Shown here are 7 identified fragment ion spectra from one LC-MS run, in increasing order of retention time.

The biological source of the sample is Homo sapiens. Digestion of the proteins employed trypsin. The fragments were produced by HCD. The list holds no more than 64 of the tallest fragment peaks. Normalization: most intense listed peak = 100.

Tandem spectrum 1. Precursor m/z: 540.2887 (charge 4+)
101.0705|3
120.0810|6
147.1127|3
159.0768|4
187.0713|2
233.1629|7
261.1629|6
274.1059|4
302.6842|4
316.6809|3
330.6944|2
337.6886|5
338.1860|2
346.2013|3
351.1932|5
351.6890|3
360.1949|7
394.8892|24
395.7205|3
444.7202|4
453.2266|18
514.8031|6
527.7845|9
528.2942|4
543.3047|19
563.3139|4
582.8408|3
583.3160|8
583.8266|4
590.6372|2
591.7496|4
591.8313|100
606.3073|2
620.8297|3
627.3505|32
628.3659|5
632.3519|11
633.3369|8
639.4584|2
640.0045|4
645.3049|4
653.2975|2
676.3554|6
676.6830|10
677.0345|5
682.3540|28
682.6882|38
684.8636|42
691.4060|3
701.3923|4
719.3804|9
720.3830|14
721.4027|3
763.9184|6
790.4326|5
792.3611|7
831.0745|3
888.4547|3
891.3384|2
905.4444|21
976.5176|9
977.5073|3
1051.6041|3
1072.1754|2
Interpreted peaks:
101.0705  imm Q
120.0810  imm F
147.1127  y1
159.0768  internal SA
187.0713  internal AD
233.1629  a2
261.1629  b2
316.6809  b5++
351.1932  b6-H2O++
360.1949  b6++
394.8892  y10+++
444.7202  b8-NH3++
453.2266  b8++
514.8031  y8++
543.3047  y9++
583.3160  y10-NH3++
591.8313  y10++
627.3505  y11++
632.3519  b5
633.3369  y17+++
676.3554  y12-NH3++
682.3540  y18+++
682.6882  y18+++ isotope
684.8636  y12++
719.3804  b6
720.3830  y13++
905.4444  b8
Best hit: LFRSQSADAPGPTERERLK
ID confidence: 0.99
Mass error: -1.6 ppm
Bond coverage: 10 of 18
Protein match: Homer protein homolog 3 (HOMER3, Q9NSC5)
Measured neutral mass: 2157.126 Da

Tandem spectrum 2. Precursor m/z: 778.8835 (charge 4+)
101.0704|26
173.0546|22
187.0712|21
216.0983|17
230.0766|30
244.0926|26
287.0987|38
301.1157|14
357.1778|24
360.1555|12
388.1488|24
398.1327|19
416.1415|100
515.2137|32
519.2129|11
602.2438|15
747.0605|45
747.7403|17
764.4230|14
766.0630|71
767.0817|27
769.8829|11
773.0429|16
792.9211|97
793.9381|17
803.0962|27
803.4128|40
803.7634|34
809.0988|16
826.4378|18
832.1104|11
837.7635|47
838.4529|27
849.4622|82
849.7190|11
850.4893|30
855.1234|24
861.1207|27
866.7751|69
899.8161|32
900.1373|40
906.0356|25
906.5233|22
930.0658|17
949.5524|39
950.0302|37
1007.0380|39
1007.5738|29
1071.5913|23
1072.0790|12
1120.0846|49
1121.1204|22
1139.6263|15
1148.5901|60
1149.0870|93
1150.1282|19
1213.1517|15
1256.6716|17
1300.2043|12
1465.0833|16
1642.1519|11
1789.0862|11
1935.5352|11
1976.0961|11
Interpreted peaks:
101.0704  imm Q
173.0546  b2
187.0712  internal GE
216.0983  internal SQ
230.0766  b3
244.0926  internal GGE
287.0987  b4
301.1157  internal GGGE
388.1488  a5
398.1327  b5-H2O
416.1415  b5
515.2137  b6
602.2438  b7
747.0605  y20+++
764.4230  y13++
766.0630  y21+++
792.9211  y14++
837.7635  y23+++
849.4622  y15++
866.7751  y24+++
1007.0380  y18++
1120.0846  y20++
1148.5901  y21++
1149.0870  y21++ isotope
Best hit: DGGGEVSSQGPEDSLLGTQSRGHFSRQPVK
ID confidence: 0.90
Mass error: +2.5 ppm
Bond coverage: 12 of 29
Protein match: GEM-interacting protein (GMIP, Q9P107)
Measured neutral mass: 3111.505 Da

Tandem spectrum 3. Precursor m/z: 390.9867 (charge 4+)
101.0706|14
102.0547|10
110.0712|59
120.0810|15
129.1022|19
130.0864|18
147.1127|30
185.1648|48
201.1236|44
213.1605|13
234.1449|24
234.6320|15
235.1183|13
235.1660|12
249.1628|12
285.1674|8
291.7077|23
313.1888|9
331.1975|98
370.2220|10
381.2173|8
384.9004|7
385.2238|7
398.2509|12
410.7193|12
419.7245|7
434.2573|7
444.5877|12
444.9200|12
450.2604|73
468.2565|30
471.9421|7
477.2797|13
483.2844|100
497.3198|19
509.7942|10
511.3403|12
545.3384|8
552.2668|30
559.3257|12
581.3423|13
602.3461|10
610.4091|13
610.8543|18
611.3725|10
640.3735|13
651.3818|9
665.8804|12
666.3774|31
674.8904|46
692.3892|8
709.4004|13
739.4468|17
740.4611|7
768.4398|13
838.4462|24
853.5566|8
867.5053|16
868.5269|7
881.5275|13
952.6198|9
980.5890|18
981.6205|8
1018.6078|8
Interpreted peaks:
101.0706  imm Q
102.0547  imm E
110.0712  imm H
129.1022  y1-H2O
130.0864  y1-NH3
147.1127  y1
185.1648  a2
213.1605  b2
234.1449  y2
234.6320  y4++
235.1183  internal HP
249.1628  b4++
285.1674  internal QR
313.1888  y3-H2O
331.1975  y3
398.2509  internal QRL
410.7193  y7-H2O++
419.7245  y7++
450.2604  y11+++
468.2565  y4
483.2844  y12+++
497.3198  b4
581.3423  y5
602.3461  y10-NH3++
610.4091  b5
610.8543  y10++
665.8804  y11-H2O++
666.3774  y11-NH3++
674.8904  y11++
709.4004  y6
838.4462  y7
980.5890  b8
Best hit: IVQRLIEQIHPSK
ID confidence: 0.99
Mass error: +1.9 ppm
Bond coverage: 12 of 12
Protein match: Serine/threonine-protein phosphatase 6 regulatory subunit 1 (PPP6R1, Q9UPN7)
Measured neutral mass: 1559.918 Da

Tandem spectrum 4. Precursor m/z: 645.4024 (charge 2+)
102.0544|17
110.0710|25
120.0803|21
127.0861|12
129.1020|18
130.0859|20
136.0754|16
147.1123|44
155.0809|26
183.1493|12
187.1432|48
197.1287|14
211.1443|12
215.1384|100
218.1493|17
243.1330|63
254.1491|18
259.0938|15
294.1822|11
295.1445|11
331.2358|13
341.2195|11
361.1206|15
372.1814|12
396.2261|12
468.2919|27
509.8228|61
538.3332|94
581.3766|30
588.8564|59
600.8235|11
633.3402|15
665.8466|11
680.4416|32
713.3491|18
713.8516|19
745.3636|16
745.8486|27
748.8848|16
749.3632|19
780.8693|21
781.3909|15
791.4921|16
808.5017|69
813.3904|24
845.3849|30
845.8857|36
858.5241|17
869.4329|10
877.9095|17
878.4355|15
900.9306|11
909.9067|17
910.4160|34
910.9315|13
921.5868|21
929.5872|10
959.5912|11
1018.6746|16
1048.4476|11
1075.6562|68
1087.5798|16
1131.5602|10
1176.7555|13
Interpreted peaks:
110.0710  imm H
127.0861  internal GP-CO
129.1020  y1-H2O
130.0859  y1-NH3
147.1123  y1
155.0809  internal GP
183.1493  internal PI-CO
187.1432  a2
197.1287  b2-H2O
211.1443  internal PI
215.1384  b2
218.1493  y2
254.1491  b3-H2O
331.2358  y3
341.2195  internal IQV
396.2261  internal GPIQ
468.2919  y4
509.8228  y9++
538.3332  y10++
581.3766  y5
588.8564  y11++
680.4416  y6
808.5017  y7
921.5868  y8
1075.6562  y10
Best hit: LTGPIQVIHLAK
ID confidence: 0.99
Mass error: +2.7 ppm
Bond coverage: 11 of 11
Protein match: FYN-binding protein 1 (FYB1, O15117)
Measured neutral mass: 1288.790 Da

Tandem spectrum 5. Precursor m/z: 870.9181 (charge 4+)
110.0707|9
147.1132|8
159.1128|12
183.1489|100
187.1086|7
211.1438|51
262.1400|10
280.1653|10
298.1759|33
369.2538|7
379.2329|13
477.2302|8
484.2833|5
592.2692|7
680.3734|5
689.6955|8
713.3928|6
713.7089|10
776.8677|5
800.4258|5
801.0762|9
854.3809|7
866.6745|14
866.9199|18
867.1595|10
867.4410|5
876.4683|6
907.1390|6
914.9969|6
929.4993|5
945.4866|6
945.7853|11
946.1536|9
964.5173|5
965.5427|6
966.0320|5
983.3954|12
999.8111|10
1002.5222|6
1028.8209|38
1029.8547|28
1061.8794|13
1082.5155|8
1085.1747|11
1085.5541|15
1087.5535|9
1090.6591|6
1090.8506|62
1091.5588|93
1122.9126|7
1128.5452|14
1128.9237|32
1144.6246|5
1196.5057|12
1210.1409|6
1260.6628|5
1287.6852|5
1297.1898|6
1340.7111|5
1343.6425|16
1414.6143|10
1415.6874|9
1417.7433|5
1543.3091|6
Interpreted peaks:
110.0707  imm H
147.1132  y1
159.1128  internal SV-CO
183.1489  a2
187.1086  internal SV
211.1438  b2
262.1400  y2
280.1653  b3-H2O
298.1759  b3
379.2329  b4-H2O
477.2302  y4
484.2833  b5
689.6955  b19+++
866.6745  precursor-NH3++++
866.9199  precursor-NH3++++ isotope
983.3954  y8
999.8111  y26+++
1028.8209  y27+++
1090.8506  y29+++
1128.5452  y30+++
1196.5057  y10
1414.6143  y12
Best hit: PLSVSYDQATSLRILNNGHAFNVEFDDSQDK
ID confidence: 0.90
Mass error: -4.6 ppm
Bond coverage: 11 of 30
Protein match: Carbonic anhydrase 2 (CA2, P00918)
Measured neutral mass: 3479.643 Da

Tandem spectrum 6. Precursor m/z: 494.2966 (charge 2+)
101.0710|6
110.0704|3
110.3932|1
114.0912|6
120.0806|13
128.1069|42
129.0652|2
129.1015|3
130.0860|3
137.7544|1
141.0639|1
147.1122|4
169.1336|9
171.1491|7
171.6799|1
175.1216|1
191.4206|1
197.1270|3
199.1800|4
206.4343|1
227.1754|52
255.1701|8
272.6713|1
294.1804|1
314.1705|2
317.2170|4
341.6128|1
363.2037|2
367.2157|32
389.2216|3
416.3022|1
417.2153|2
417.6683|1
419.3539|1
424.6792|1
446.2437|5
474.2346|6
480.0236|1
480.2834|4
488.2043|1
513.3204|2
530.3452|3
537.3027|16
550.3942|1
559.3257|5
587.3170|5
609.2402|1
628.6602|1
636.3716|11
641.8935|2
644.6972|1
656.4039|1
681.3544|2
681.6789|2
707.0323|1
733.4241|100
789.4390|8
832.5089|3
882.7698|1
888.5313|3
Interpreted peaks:
128.1069  a1
129.1015  y1-H2O
130.0860  y1-NH3
147.1122  y1
169.1336  internal VP-CO
197.1270  internal VP
227.1754  a2
255.1701  b2
317.2170  y3
367.2157  y7++
417.2153  internal PVGY
474.2346  internal PVGYG
480.2834  y4
537.3027  y5
587.3170  internal PVGYGI
636.3716  y6
733.4241  y7
Best hit: (+42.01)-LVPVGYGIK
ID confidence: 0.99
Mass error: -1.4 ppm
Bond coverage: 6 of 8
Protein match: Elongation factor 1-beta (EEF1B2, P24534)
Measured neutral mass: 986.579 Da

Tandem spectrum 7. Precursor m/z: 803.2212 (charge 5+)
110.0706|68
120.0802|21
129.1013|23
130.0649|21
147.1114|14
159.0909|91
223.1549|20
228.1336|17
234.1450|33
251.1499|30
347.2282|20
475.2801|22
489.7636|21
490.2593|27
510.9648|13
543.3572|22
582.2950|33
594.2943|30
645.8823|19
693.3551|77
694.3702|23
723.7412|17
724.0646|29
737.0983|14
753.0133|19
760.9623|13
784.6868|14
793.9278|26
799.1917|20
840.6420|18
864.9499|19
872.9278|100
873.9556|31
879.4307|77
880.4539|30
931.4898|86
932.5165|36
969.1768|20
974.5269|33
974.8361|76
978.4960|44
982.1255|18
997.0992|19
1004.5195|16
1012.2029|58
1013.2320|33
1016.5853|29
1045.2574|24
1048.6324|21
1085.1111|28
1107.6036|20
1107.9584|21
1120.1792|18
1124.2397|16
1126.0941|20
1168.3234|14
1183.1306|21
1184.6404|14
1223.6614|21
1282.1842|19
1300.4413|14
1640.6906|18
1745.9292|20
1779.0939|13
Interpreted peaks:
110.0706  imm H
120.0802  imm F
129.1013  y1-H2O
147.1114  y1
159.0909  imm W
223.1549  a2
234.1450  y2
251.1499  b2
347.2282  y3
489.7636  b8++
543.3572  y5
582.2950  y16+++
594.2943  b5
693.3551  b6
872.9278  y16++
879.4307  b7
931.4898  y25+++
978.4960  b8
1012.2029  y27+++
1124.2397  b29+++
1126.0941  b19-NH3++
1183.1306  b20++
1282.1842  b22-H2O++
Best hit: HLEVDVWVIEPQGLRFLHVPDTFEGHFDGVPVISK
ID confidence: 0.90
Mass error: +0.3 ppm
Bond coverage: 13 of 34
Protein match: Inter-alpha-trypsin inhibitor heavy chain H2 (ITIH2, P19823)
Measured neutral mass: 4011.070 Da